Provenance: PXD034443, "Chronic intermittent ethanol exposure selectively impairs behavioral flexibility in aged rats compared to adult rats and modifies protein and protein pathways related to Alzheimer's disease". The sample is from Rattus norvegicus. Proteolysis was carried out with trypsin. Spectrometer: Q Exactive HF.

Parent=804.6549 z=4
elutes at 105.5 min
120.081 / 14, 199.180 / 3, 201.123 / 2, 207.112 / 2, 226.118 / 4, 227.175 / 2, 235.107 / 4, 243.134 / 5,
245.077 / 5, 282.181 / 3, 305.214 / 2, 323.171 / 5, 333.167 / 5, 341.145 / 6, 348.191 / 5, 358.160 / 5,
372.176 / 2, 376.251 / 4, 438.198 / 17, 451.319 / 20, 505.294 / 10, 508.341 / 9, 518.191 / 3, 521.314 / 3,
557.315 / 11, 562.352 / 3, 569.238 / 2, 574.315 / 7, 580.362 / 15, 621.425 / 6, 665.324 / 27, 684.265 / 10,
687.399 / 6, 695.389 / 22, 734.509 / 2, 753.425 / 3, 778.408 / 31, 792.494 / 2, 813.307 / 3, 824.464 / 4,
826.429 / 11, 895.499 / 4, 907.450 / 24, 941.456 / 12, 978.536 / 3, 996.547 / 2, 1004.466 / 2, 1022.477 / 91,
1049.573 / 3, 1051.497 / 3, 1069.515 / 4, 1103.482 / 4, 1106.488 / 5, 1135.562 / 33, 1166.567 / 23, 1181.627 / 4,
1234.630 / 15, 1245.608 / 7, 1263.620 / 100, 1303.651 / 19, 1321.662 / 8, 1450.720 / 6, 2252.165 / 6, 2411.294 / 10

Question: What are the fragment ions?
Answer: 120.081 = immonium F, 199.180 = int. II-CO, 207.112 = int. SF-CO, 226.118 = int. PQ, 227.175 = int. II, 235.107 = int. SF, 243.134 = int. LE, 245.077 = int. ED, 305.214 = cleaved tag, 323.171 = int. PPQ, 341.145 = int. PQD, 348.191 = int. SFI, 358.160 = int. LED, 372.176 = int. IEE, 376.251 = b1, 438.198 = int. PPQD, 451.319 = y1, 505.294 = b2, 518.191 = int. C(+57.02)LED, 562.352 = y2-H2O, 569.238 = int. PPQDM, 580.362 = y2, 665.324 = b3, 684.265 = int. PPQDMD, 695.389 = y3, 778.408 = b4, 826.429 = y4, 907.450 = b5, 941.456 = y5, 1004.466 = b6-H2O, 1022.477 = b6, 1051.497 = y6-H2O, 1069.515 = y6, 1135.562 = b7, 1166.567 = y7, 1234.630 = b8, 1245.608 = y8-H2O, 1263.620 = y8, 1303.651 = b9-H2O, 1321.662 = b9, 1450.720 = b10-H2O

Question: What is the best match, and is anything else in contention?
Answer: (+304.21)-AEC(+57.02)LEDLVSFIIEEPPQDMDEK(+304.21)
P(correct): 99%

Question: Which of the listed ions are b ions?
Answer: b1, b2, b3, b4, b5, b6, b7, b8 and b9.

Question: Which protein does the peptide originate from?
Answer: Protein phosphatase 6, regulatory subunit 3 (Ppp6r3, A0ABK0LZ23), residues 51 to 72.